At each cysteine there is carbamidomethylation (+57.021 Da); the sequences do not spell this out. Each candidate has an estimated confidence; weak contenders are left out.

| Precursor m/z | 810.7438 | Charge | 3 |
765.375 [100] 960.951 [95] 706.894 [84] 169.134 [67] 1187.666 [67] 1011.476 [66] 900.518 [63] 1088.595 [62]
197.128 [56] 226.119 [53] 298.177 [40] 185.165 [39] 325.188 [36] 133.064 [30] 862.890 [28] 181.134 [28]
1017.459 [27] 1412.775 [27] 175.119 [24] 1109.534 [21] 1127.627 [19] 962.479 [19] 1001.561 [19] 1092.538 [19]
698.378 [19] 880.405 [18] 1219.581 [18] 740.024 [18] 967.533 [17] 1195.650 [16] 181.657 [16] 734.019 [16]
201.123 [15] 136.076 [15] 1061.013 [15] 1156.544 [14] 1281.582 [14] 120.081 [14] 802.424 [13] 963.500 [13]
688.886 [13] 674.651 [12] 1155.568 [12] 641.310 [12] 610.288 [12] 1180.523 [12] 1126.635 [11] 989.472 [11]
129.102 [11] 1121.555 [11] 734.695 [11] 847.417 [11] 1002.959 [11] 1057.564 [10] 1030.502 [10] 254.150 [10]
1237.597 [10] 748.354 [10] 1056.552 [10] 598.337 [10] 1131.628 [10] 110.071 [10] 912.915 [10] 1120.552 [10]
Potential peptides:
- LVPVTPVSQDITYHDPCYLGR - secure
PTMs: only the fixed ones
Error: +1.9 ppm
Bond coverage: 11 of 20
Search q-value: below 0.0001
From protein: Probable iron-sulfur-binding reductase (Rv0338c, O33268)
Protein positions: 597-617
Organism: Mycobacterium tuberculosis
Observed mass: 2429.210 Da
Order not fixed by the main ion series: L1-V2, P6-V7, S8-I11, P16-G20
Marked peaks: imm. H at 110.071 | imm. Y at 136.076 | y1 at 175.119 | a2 at 185.165 | internal PVT at 298.177 | y19^3 at 740.024 | y6-NH3 at 748.354 | y6 at 765.375 | y14^2 at 862.890 | y7 at 880.405 | y16^2 at 960.951 | y17-NH3^2 at 1002.959 | y17^2 at 1011.476 | y8 at 1017.459 | y18^2 at 1061.013 | y19^2 at 1109.534 | y9 at 1180.523 | y10 at 1281.582

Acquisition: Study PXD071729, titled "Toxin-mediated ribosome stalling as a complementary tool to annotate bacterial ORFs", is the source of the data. Organism: Mycobacterium tuberculosis H37Rv. Enzyme used for proteolysis: trypsin. The instrument was Orbitrap Eclipse.